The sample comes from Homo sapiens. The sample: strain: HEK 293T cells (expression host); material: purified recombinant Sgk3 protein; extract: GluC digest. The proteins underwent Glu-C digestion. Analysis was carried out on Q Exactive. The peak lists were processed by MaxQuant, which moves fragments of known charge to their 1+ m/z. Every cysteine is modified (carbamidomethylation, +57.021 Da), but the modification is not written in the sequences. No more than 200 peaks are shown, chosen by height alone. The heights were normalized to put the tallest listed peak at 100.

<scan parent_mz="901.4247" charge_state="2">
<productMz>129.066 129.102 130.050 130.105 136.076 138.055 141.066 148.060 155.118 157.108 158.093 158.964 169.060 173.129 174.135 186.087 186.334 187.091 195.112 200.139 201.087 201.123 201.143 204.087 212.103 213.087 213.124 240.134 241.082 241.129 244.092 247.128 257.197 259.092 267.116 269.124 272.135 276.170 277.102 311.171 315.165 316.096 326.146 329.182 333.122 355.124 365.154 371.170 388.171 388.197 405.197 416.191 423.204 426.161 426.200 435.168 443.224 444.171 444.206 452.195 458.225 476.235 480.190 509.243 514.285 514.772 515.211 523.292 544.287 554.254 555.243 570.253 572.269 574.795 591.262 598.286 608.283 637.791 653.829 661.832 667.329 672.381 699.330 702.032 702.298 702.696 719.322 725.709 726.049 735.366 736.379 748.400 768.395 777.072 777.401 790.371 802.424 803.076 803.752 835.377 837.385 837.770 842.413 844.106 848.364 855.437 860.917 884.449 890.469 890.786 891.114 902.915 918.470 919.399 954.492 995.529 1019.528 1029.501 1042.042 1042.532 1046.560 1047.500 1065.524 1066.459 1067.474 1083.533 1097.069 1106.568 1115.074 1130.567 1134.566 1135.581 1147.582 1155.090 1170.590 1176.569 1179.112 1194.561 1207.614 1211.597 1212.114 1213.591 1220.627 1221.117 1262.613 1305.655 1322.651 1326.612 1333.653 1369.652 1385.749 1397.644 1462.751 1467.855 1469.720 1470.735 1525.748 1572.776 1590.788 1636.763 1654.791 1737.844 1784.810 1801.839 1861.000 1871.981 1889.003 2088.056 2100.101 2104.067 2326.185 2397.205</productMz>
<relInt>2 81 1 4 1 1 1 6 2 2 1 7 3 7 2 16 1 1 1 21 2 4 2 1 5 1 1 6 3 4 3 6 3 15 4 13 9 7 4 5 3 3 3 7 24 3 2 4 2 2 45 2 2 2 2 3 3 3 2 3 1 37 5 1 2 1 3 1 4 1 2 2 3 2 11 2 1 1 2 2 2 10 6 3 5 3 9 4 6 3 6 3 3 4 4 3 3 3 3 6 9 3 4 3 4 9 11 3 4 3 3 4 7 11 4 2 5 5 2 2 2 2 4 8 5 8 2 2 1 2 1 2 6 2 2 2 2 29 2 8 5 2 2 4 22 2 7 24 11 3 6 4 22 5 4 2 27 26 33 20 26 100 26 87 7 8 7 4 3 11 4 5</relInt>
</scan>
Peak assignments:
mz,ion
148.06,y1
277.10,y2
405.20,y3
476.24,y4
591.26,y5
719.32,y6
848.36,y7
919.40,y8
1066.46,y9
1194.56,y10
1322.65,y11
661.83,y11^2+
1469.72,y12
735.37,y12^2+
186.09,b2
333.12,b3
480.19,b4
608.28,b5
736.38,b6
954.49,b8
1083.53,b9
1211.60,b10
1326.61,b11
1397.64,b12
699.33,b12^2+
1525.75,b13
1654.79,b14
130.05,y1-H2O
259.09,y2-H2O
388.17,y3-NH3
458.23,y4-H2O
702.30,y6-NH3
169.06,b2-NH3
269.12,b3-CH4SO
316.10,b3-NH3
416.19,b4-CH4SO
544.29,b5-CH4SO
672.38,b6-CH4SO
1019.53,b9-CH4SO
1065.52,b9-H2O
1147.58,b10-CH4SO
1262.61,b11-CH4SO
1333.65,b12-CH4SO
1590.79,b14-CH4SO
1636.76,b14-H2O
158.09,a2
452.20,a4
1369.65,a12
1801.84,parent
311.17,internal AKE-H2O
315.17,internal DAK
329.18,internal AKE
423.20,internal M[+15.9949]FK
443.22,internal QDAK
444.17,internal AEQD
444.21,internal DAKE
187.09,b2 isotope
1470.74,y12 isotope
Candidates, best first:
1. ANM[+15.9949]FKKFAEQDAKEE (0.99)
Precursor mass error: -0.2 ppm
Explained intensity: 49%
Backbone bonds with an ion: 13 of 14
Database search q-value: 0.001
Source protein: Peptidyl-prolyl cis-trans isomerase FKBP5 (FKBP5, Q13451)
Species: Homo sapiens
Observed mass: 1800.835 Da
Cleavage: one end was not made by the enzyme